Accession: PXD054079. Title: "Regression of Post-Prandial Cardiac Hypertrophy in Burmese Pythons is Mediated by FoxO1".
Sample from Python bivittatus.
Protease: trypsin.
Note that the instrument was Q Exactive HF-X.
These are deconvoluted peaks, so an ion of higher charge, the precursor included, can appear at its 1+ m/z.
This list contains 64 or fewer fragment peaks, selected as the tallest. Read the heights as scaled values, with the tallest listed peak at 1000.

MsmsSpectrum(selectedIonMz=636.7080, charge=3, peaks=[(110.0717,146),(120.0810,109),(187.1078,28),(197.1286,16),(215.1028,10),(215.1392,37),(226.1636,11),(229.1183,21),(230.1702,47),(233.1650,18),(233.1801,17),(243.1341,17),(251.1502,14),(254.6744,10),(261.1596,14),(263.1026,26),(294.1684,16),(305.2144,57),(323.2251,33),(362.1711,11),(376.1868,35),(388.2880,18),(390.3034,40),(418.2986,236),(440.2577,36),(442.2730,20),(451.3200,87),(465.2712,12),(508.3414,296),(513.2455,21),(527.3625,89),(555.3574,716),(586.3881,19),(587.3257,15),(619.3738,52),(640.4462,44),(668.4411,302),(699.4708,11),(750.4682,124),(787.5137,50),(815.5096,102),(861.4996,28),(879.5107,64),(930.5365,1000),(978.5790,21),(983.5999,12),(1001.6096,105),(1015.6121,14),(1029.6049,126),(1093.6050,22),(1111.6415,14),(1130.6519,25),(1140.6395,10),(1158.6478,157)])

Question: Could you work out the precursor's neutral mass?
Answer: Mass (neutral) 1907.102 Da, computed as (m/z − 1.00728) × 3.

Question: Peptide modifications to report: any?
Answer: Yes. The peptide carries the following: a TMTpro tag on the N-terminus and a TMTpro tag on K11.

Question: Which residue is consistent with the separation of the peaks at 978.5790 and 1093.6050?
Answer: For a gap of 115.0260, the match is aspartate (D), with residue mass 115.0269.

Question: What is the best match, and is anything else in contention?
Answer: [TMTpro]-IHLFDVELEGK[TMTpro]
Match probability: 99%
Alternatives: none

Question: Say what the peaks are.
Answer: 110.0717 imm H, 120.0810 imm F, 187.1078 internal DV-CO, 215.1028 internal DV, 215.1392 internal EL-CO, 226.1636 y1++, 229.1183 internal VE, 233.1650 internal LF-CO, 243.1341 internal EL, 251.1502 internal HL, 254.6744 y2++, 261.1596 internal LF, 263.1026 internal FD, 305.2144 intact tag, 362.1711 internal FDV, 376.1868 internal LFD, 390.3034 a1, 418.2986 b1, 440.2577 y5++, 451.3200 y1, 508.3414 y2, 513.2455 internal HLFD, 527.3625 a2, 555.3574 b2, 619.3738 y3-H2O, 640.4462 a3, 668.4411 b3, 750.4682 y4, 787.5137 a4, 815.5096 b4, 861.4996 y5-H2O, 879.5107 y5, 930.5365 b5, 978.5790 y6, 1001.6096 a6, 1029.6049 b6, 1093.6050 y7, 1130.6519 a7, 1140.6395 b7-H2O, 1158.6478 b7